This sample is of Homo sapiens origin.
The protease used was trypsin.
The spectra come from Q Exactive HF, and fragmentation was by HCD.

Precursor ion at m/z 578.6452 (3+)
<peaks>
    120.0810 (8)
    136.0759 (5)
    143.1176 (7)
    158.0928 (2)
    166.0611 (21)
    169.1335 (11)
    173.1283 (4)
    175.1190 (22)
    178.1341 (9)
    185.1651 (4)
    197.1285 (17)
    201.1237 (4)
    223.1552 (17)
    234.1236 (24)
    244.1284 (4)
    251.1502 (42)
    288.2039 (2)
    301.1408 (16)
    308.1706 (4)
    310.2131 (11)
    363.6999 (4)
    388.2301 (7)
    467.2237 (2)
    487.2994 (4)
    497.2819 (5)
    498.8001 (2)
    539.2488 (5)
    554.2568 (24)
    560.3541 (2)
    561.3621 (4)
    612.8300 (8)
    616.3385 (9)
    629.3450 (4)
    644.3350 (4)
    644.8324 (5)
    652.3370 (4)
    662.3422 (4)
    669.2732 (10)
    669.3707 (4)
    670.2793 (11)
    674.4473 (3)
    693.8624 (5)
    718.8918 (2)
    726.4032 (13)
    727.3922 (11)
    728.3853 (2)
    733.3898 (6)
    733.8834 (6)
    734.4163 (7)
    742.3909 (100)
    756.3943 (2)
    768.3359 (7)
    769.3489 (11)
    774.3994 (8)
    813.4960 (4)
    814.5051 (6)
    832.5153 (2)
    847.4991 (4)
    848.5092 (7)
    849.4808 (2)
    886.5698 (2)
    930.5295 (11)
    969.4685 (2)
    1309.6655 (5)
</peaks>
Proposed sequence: LHPVILASIVDSYER, carrying a sodium ion in place of a proton (+21.982 Da) at an undetermined site
Chance of being right: 0.90
Close rivals: -
Protein: Eukaryotic translation initiation factor 3 subunit F (EIF3F, O00303)
Residues: 94-108
Organism: Homo sapiens
Fragment annotation: 742.3909 -> y13^2+, 251.1502 -> b2, 554.2568 -> y4, 175.1190 -> y1, 223.1552 -> a2, 197.1285 -> PV internal, 310.2131 -> PVI internal, 169.1335 -> PV-28 internal, 733.8834 -> y13-17^2+, 733.3898 -> y13-18^2+, 644.8324 -> y11^2+ iso1, 693.8624 -> y12^2+, 136.0759 -> Y immonium, 644.3350 -> y11^2+, 813.4960 -> b8-18, 173.1283 -> SI-28 internal, 201.1237 -> SI internal, 560.3541 -> b5, 158.0928 -> y1-17, 467.2237 -> y3